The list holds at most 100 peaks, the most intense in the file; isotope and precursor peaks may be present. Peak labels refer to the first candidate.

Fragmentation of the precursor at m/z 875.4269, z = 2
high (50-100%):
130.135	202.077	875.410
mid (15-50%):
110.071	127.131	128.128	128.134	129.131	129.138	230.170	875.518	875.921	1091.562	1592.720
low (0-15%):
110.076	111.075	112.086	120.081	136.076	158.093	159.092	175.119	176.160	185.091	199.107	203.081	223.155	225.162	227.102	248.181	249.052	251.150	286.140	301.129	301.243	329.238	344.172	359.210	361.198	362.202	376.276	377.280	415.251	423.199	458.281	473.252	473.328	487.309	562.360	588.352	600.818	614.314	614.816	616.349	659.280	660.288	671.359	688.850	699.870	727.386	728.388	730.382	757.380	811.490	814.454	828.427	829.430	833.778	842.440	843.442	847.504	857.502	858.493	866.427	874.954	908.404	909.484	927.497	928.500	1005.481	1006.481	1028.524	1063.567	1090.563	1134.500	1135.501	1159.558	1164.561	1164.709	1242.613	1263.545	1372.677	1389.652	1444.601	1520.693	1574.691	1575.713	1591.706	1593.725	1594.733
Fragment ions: 175.12 y1, 361.20 y2, 908.40 y6, 1134.50 y8, 1263.55 y9, 487.31 b2, 616.35 b3, 842.44 b5, 1028.52 b6, 1159.56 b7, 1389.65 b9, 158.09 y1-NH3, 344.17 y2-NH3, 588.35 a3, 814.45 a5, 866.43 precursor-H2O 2+, 112.09 imm R-NH3, 159.09 imm W, 230.17 intact tag, 127.13 reporter ion, 128.13 reporter ion, 128.13 reporter ion, 129.13 reporter ion, 129.14 reporter ion, 130.14 reporter ion, 362.20 y2 isotope, 843.44 b5 isotope, 1135.50 y8 isotope
Rank 1: K(+229.16)EEPEWMTEWR (prob. 50%); or (+229.16)-KEEPEWMTEWR (prob. 30%)
Observed mass: 1748.839 Da

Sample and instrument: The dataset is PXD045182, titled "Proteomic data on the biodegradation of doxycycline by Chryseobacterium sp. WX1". Biological source: Chryseobacterium sp. P567. Recorded for this sample: strain: WX1; material: cells; time: 24 h; medium: doxycycline degradation medium. Proteolytic enzyme: trypsin. Recorded with HCD fragmentation (instrument: Orbitrap Exploris 480).